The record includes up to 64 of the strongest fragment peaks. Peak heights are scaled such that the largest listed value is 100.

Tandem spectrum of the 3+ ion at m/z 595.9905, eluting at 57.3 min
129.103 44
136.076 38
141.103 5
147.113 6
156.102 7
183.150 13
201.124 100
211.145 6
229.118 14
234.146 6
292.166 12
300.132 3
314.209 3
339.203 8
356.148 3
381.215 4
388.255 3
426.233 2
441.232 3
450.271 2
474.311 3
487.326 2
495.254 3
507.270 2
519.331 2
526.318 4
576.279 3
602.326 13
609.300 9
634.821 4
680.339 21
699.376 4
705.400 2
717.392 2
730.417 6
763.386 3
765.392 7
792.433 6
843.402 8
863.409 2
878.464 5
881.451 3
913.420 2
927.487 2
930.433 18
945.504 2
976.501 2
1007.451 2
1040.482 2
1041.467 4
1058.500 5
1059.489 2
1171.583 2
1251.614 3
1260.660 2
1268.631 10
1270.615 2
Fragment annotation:
y1 +K	147.113
y3 +LQ	388.255
y4 +V	487.326
y6 +SM	705.400
y7 +S	792.433
y11	1260.660
b4	526.318
b7 +PEE	881.451
b7++	441.232
y1-H2O	129.103
Proposed sequence: KLFHPEEISSMVLQK
P(correct): 90%
Other candidates: none close
Modified residues: none
Theoretical neutral mass: 1784.9495 Da
Matched intensity: 16%
Backbone bonds with an ion: 7 of 14
Protein match: Heat shock 70 kDa protein (P11144)
Position in protein: 124-138
Organism: Plasmodium falciparum
Observed mass: 1784.950 Da
Residues the ladder does not order: K1-H4, P5-E7, S10-M11, L13-Q14
Probably mixed in: DIYKPIQSYANNFSK, charge 3, m/z 596.64; its peaks: b2 229.118, y2 234.146, y3 381.215, y5 609.300, y6 680.339, b6 730.417, y7 843.402, y8 930.433, b8 945.504, y9 1058.500, y10 1171.583, y11 1268.631

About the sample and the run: Sample: Plasmodium falciparum 3D7. The sample: strain: 3D7. Digestion of the proteins employed trypsin. Recorded with HCD fragmentation (instrument: Q Exactive HF-X).